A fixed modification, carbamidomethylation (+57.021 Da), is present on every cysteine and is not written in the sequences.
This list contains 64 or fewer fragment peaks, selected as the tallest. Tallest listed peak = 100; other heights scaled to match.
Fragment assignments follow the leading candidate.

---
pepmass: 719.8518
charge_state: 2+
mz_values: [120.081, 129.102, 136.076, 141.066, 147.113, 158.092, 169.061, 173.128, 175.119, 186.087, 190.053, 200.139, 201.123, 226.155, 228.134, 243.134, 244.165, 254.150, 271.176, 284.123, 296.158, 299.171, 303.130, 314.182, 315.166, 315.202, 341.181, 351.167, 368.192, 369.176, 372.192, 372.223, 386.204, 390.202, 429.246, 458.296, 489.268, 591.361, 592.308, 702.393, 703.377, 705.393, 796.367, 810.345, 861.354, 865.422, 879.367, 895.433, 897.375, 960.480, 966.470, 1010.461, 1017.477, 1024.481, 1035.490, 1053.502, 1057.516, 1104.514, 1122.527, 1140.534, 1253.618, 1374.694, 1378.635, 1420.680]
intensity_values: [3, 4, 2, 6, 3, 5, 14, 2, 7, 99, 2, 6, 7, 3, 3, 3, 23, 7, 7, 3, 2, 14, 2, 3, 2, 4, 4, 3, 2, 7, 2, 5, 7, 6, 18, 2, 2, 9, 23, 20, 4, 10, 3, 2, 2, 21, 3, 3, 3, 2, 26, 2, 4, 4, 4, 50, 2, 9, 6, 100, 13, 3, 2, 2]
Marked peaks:
147.113 → y1+
244.165 → y2+
315.202 → y3+
372.223 → y4+
429.246 → y5+
592.308 → y6+
705.393 → y7+
865.422 → y8+
966.470 → y9+
1053.502 → y10+
1140.534 → y11+
1253.618 → y12+
186.087 → b2+
299.171 → b3+
386.204 → b4+
1010.461 → b9+
129.102 → y1-H2O+
226.155 → y2-H2O+
1035.490 → y10-H2O+
1122.527 → y11-H2O+
169.061 → b2-NH3+
368.192 → b4-H2O+
369.176 → b4-NH3+
158.092 → a2+
271.176 → a3+
173.128 → int IS-CO
200.139 → int NI-CO
201.123 → int IS
228.134 → int NI
315.166 → int NIS
136.076 → immonium Y
Proposed peptide: ANISSTCIYGGAPK (very strong)
PTMs: only the fixed ones
Precursor error: -2.2 ppm
Share of listed intensity explained: 79%
Cleavages seen: 12 of 13
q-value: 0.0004
Neutral mass: 1437.689 Da
Order taken from the database: A1-N2

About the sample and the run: Source organism: Nicotiana benthamiana. Conditions of this sample: material: leaf nuclear fractions and isolated Cajal bodies; extract: fluorescence-activated sorted nuclei and particles, crosslink reversed; method: label-free, Orbitrap Exploris 480, top20 HCD; pooled peak list. Digestion of the proteins employed trypsin. Where isotope peaks gave a fragment's charge, it was converted to its singly charged m/z.